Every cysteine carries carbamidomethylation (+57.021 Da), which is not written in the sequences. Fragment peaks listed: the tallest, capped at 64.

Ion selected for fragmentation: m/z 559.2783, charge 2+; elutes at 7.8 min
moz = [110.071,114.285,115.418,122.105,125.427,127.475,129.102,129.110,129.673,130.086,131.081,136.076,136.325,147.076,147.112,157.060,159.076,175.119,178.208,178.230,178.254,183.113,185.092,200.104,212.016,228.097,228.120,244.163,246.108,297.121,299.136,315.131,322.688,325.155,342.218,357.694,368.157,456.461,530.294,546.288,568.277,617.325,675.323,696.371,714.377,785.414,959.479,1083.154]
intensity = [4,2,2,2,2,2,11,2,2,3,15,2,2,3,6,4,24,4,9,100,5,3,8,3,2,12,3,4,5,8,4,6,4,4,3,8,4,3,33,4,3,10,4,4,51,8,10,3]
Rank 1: SASSAPSPSQAK (prob. 0.99)
Mods: none | Elemental formula: C45H76N14O19 | Bonds covered: 7 of 11 | Precursor neutral mass: 1116.542 Da | Order not fixed by the main ion series: S1-A2, P8-A11
Fragment assignments: {"147.11": "y1", "530.29": "y5", "617.33": "y6", "714.38": "y7", "357.69": "y7^2+", "785.41": "y8", "959.48": "y10", "159.08": "b2", "246.11": "b3", "129.10": "y1-H2O", "130.09": "y1-NH3", "696.37": "y7-H2O", "228.10": "b3-H2O", "315.13": "b4-H2O", "131.08": "a2", "185.09": "int(PS)", "200.10": "int(QA)"}

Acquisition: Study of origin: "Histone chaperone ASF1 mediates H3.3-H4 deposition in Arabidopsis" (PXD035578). The biological material was derived from Arabidopsis thaliana. Experimental condition: strain: Col-0; method: IP-MS, 140 min gradient, Orbitrap. enzyme=trypsin. Which fragmentation method? HCD.